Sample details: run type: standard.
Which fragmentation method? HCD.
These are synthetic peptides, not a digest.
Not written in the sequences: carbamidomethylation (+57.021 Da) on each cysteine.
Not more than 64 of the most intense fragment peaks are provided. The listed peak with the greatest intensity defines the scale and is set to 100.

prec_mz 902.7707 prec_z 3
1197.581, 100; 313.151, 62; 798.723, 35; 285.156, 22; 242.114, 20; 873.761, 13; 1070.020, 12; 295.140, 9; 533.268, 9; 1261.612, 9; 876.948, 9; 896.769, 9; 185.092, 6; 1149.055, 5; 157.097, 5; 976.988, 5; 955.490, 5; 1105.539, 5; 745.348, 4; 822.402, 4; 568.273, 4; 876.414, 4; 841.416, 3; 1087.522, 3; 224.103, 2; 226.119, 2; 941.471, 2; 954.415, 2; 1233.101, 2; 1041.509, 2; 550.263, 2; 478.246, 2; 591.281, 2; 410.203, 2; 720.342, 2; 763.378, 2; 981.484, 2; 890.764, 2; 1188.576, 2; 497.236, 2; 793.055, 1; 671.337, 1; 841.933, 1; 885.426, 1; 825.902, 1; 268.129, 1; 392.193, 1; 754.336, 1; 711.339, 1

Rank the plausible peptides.
SPGAPSAGEAEARPSPSTTPLPDSSPSR
ID confidence: 0.99

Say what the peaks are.
a2 157.097
b2 185.092
b3-H2O 224.103
internal-PGA 226.119
b3 242.114
a4 285.156
b4-H2O 295.140
b4 313.151
b5-H2O 392.193
b5 410.203
y9++ 478.246
b6 497.236
y5 533.268
b7-H2O 550.263
b7 568.273
b13++ 591.281
y13++ 671.337
y7 745.348
b9 754.336
y15++ 763.378
y25+++ 822.402
y27+++ 873.761
b19++ 876.414
y17++ 876.948
parent-H2O+++ 896.769
y18++ 941.471
b11 954.415
y9 955.490
y19++ 976.988
b21++ 981.484
y20++ 1041.509
y21++ 1070.020
b23++ 1087.522
y22++ 1105.539
y23++ 1149.055
y24-H2O++ 1188.576
y24++ 1197.581
y25++ 1233.101
y26++ 1261.612